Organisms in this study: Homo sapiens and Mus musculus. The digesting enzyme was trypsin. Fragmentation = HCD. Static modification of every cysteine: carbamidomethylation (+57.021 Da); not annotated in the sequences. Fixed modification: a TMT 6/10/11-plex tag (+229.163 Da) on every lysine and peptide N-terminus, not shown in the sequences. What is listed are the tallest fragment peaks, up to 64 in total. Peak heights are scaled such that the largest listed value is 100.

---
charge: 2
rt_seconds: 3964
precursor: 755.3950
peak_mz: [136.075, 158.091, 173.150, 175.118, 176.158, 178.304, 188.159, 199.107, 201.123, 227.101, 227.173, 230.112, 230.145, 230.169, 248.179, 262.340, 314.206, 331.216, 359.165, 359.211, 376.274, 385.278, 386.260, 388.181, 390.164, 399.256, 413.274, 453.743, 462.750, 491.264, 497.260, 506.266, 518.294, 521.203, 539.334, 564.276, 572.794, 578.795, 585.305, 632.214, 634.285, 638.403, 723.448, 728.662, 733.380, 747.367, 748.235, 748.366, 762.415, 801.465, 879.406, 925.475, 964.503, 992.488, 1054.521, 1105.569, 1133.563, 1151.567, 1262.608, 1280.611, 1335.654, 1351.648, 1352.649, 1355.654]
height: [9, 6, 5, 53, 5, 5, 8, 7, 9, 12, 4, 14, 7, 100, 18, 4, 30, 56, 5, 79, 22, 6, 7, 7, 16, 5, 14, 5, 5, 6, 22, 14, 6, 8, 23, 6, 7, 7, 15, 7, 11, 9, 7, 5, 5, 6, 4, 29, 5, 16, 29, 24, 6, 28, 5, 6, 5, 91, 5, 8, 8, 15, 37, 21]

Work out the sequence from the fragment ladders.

The precursor's neutral mass is 1508.775 Da, given m/z 755.3950 and charge 2+.

The y series is read from the C-terminus and starts from water plus a proton (19.018):
y1 175.118: +156.100 = R
y ion 518.294: +343.176 = residues left unassigned
y ion 762.415: +244.121 = a gap that fits F + P, or L/I + M (order open)
y ion 925.475: +163.060 = Y
y ion 1054.521: +129.046 = E
y ion 1151.567: +97.046 = P
From the last y ion to the intact peptide (MH+): 358.22 = E with the terminal +229.16

b series, read from the N-terminus, starting from a proton (1.007):
b1 359.211: +358.204 = E with the terminal +229.16
b3 585.305: +226.094 = a gap that fits E + P (order open)
b4 748.366: +163.061 = Y
b5 879.406: +131.040 = M
b6 992.488: +113.082 = L/I
b7 1105.569: +113.081 = L/I
b9 1335.654: +230.085 = a gap that fits E + T (order open)
From: last b ion; to: whole peptide (MH+ - H2O); difference: 156.12 = R

So far the sequence reads EPEYMLL[gap 230.085]R, with masses in place of the unread parts. Mass does not tell L from I, so L stands for either.

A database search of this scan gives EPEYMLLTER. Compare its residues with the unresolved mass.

TE weighs 230.090, for the gap of 230.085.
Whole peptide: calculated 1508.775 Da, measured 1508.775.

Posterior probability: 99%
Peak labels: imm. Y 136.075; y1-NH3 158.091; y1 175.118; internal-PE-CO 199.107; internal-PE 227.101; internal-LL 227.173; whole tag 230.169; a1 331.216; b1 359.211; y3-NH3 388.181; internal-PEY 390.164; y4 518.294; internal-PEYM 521.203; b3 585.305; internal-PEYML 634.285; internal-PEYMLL 747.367; b4 748.366; y6 762.415; b5 879.406; y7 925.475; b6 992.488; y8 1054.521; b7 1105.569; y9-H2O 1133.563; y9 1151.567; b9 1335.654